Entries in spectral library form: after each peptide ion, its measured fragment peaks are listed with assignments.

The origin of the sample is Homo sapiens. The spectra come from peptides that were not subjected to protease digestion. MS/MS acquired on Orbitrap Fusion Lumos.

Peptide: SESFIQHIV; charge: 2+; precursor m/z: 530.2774
101.071: 35 (immonium Q)
102.055: 33 (immonium E)
104.071: 36
110.072: 80 (immonium H)
118.087: 101 (y1)
120.081: 103 (immonium F)
122.082: 77
126.055: 65
129.103: 165
132.102: 47
136.076: 57
154.050: 89
165.056: 25
171.077: 115
173.129: 26
178.152: 82
182.082: 52
184.074: 39
187.145: 386
189.088: 764 (a2)
199.072: 33 (b2-H2O)
201.088: 24
201.124: 26
205.119: 52
207.114: 118 (int. SF-CO)
215.140: 192
217.083: 668 (b2)
223.156: 25 (int. HI-CO)
227.104: 23
231.171: 39 (y2)
235.109: 68 (int. SF)
249.099: 39
251.151: 105 (int. HI)
266.126: 52 (int. QH)
285.229: 24
286.105: 104 (b3-H2O)
301.159: 38
304.115: 175 (b3)
305.191: 30 (y5^2)
324.157: 35
344.183: 45
348.193: 34 (int. SFI)
362.185: 24
368.231: 317 (y3)
373.106: 25
373.203: 24
379.211: 166 (int. IQH)
389.182: 55
391.117: 48
405.178: 64
423.190: 23
433.173: 66 (b4-H2O)
441.236: 179
476.252: 24 (int. SFIQ)
478.279: 94 (y4-H2O)
479.263: 142 (y4-NH3)
492.295: 101 (int. IQHI)
494.277: 29
496.290: 187 (y4)
512.191: 24
512.252: 29
512.288: 76
526.279: 71 (int. FIQH)
532.290: 35
582.328: 30
585.316: 142
591.328: 39
595.301: 28
601.312: 171
609.374: 328 (y5)
613.312: 314
619.322: 478
628.348: 31
639.364: 108
652.308: 50
661.649: 29
686.363: 29
688.380: 44
698.365: 68
698.402: 75
713.369: 58
713.423: 107
716.377: 67
726.397: 461
741.433: 29
756.444: 244 (y6)
765.395: 48
811.377: 102 (b7-H2O)
825.466: 38 (y7-H2O)
826.457: 37 (y7-NH3)
829.387: 53 (b7)
843.476: 999 (y7)
845.470: 88
854.453: 32
914.477: 66 (a8)
942.471: 198 (b8)
954.509: 25 (y8-H2O)
1041.541: 77
1059.425: 72
1385.794: 49
Confidence: almost certain, 99%

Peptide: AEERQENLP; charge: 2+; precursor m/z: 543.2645
102.055: 16 (immonium E)
104.071: 13
110.072: 16
116.071: 346 (y1)
120.081: 10
129.103: 162
136.076: 56
155.082: 10
173.093: 35 (a2)
178.152: 21
182.082: 18
200.140: 15
201.088: 56 (b2)
223.109: 12
226.156: 22
229.156: 39 (y2)
243.155: 18
366.131: 23
371.241: 10
372.171: 12 (b6^2)
389.161: 11
420.188: 20 (b7-H2O^2)
422.183: 11
453.191: 16
519.717: 20
525.223: 17
525.259: 18
528.723: 13
534.723: 22
535.215: 19
536.171: 11
560.282: 11
614.294: 36 (b5)
650.318: 79
657.298: 64
715.341: 15 (a6)
721.356: 12
743.336: 104 (b6)
768.367: 19
770.382: 40
786.342: 13
812.356: 29
825.450: 23
829.384: 35 (a7)
836.383: 16
840.353: 65 (b7-NH3)
857.379: 902 (b7)
868.421: 26 (y7-NH3)
885.447: 29 (y7)
923.415: 21
925.441: 90
942.468: 606 (a8)
952.432: 23
953.438: 46 (b8-NH3)
970.463: 999 (b8)
1068.498: 16
1085.459: 85
1085.534: 48 (precursor)
1085.577: 96
1085.622: 16
Confidence: almost certain, 99%